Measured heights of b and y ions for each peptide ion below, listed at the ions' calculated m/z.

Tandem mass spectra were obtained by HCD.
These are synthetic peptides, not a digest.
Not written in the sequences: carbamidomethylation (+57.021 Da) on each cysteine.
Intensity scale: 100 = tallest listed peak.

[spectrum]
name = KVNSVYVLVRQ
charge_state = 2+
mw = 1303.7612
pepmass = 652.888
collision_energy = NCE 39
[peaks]
147.076 [28] "y1"
228.171 [17] "b2"
303.178 [17] "y2"
342.214 [6] "b3"
402.246 [15] "y3"
429.246 [4] "b4"
515.330 [30] "y4"
528.314 [4] "b5"
614.398 [32] "y5"
777.462 [87] "y6"
790.446 [2] "b7"
876.530 [32] "y7"
903.530 [2] "b8"
963.562 [38] "y8"
1077.605 [100] "y9"
1176.674 [36] "y10"

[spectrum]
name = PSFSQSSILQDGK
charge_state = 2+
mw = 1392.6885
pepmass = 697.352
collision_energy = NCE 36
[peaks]
147.113 [15] "y1"
185.092 [91] "b2"
204.134 [72] "y2"
319.161 [72] "y3"
332.160 [19] "b3"
419.193 [20] "b4"
447.220 [59] "y4"
547.251 [12] "b5"
560.304 [100] "y5"
605.309 [2] "y11^2"
634.283 [8] "b6"
673.388 [21] "y6"
721.315 [7] "b7"
760.420 [32] "y7"
834.399 [6] "b8"
847.452 [66] "y8"
947.483 [2] "b9"
975.511 [13] "y9"
1062.543 [41] "y10"
1209.611 [18] "y11"
1296.643 [22] "y12"

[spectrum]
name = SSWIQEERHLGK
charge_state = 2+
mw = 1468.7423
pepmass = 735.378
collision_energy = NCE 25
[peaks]
147.113 [10] "y1"
204.134 [60] "y2"
317.218 [40] "y3"
361.151 [57] "b3"
454.277 [20] "y4"
474.235 [22] "b4"
498.765 [13] "y8^2"
555.307 [32] "y9^2"
577.273 [72] "b9^2"
602.293 [12] "b5"
610.378 [39] "y5"
633.815 [89] "b10^2"
648.346 [75] "y10^2"
662.326 [88] "b11^2"
691.862 [19] "y11^2"
731.336 [10] "b6"
739.421 [36] "y6"
860.378 [6] "b7"
868.464 [44] "y7"
996.522 [100] "y8"
1016.480 [26] "b8"
1109.606 [39] "y9"
1153.538 [47] "b9"
1266.623 [46] "b10"
1295.686 [5] "y10"
1323.644 [7] "b11"

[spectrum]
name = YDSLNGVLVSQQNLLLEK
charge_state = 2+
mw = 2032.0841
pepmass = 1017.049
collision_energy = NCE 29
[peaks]
147.113 [9] "y1"
276.155 [8] "y2"
279.098 [9] "b2"
366.130 [25] "b3"
389.239 [27] "y3"
502.324 [19] "y4"
615.408 [6] "y5"
650.278 [9] "b6"
729.451 [12] "y6"
749.346 [14] "b7"
857.509 [9] "y7"
862.430 [11] "b8"
985.568 [19] "y8"
1072.600 [100] "y9"
1171.668 [62] "y10"
1284.752 [96] "y11"
1304.648 [6] "b12"
1383.821 [6] "y12"
1440.842 [24] "y13"
1554.885 [15] "y14"